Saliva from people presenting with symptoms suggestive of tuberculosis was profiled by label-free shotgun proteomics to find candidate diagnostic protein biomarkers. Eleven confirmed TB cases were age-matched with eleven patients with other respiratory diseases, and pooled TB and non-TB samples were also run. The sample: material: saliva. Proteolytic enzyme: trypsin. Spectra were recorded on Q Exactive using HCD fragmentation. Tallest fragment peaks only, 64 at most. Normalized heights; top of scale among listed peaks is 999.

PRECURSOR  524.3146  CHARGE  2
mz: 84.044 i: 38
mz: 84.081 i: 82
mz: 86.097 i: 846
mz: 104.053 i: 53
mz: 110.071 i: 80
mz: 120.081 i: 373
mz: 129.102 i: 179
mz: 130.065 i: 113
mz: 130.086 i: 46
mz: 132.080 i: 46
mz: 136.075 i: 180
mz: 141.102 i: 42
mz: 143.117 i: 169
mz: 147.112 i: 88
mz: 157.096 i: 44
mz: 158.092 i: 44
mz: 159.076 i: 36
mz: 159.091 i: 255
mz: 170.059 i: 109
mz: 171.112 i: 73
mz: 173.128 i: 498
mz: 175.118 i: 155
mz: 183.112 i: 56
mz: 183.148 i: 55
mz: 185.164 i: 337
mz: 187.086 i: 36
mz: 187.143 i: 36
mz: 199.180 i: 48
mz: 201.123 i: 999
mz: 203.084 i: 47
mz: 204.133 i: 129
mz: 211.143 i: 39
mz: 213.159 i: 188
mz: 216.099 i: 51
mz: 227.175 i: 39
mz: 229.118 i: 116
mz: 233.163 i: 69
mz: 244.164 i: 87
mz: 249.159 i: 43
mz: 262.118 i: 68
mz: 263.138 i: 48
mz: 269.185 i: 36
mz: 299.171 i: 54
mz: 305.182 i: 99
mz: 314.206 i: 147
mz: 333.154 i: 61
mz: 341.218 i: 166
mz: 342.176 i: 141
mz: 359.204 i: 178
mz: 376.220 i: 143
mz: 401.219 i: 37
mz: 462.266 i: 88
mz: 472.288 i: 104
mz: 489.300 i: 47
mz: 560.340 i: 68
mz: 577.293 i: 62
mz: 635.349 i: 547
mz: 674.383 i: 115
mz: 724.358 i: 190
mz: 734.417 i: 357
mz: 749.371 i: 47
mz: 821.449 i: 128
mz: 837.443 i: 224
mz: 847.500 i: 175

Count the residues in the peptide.
Number of residues: 9.

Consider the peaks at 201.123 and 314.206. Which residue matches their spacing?
gap=113.083; residue=leucine or isoleucine (L/I); residue mass=113.084

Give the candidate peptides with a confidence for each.
1) SLLVYIPSR, secure, 99%

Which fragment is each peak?
| m/z | ion |
|---|---|
| 175.118 | y1 |
| 359.204 | y3 |
| 472.288 | y4 |
| 635.349 | y5 |
| 734.417 | y6 |
| 847.500 | y7 |
| 201.123 | b2 |
| 314.206 | b3 |
| 158.092 | y1-NH3 |
| 342.176 | y3-NH3 |
| 183.112 | b2-H2O |
| 173.128 | a2 |
| 183.148 | internal IP-CO |
| 185.164 | internal LV-CO |
| 199.180 | internal LL-CO |
| 211.143 | internal IP |
| 213.159 | internal LV |
| 227.175 | internal LL |
| 263.138 | internal VY |
| 376.220 | internal LVY |
| 86.097 | L/I immonium |
| 136.075 | Y immonium |

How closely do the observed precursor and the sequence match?
The deviation from the calculated m/z of 524.3135 is +2.1 ppm.

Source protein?
1,4-alpha-glucan-branching enzyme (GBE1, Q04446), residues 682 to 690.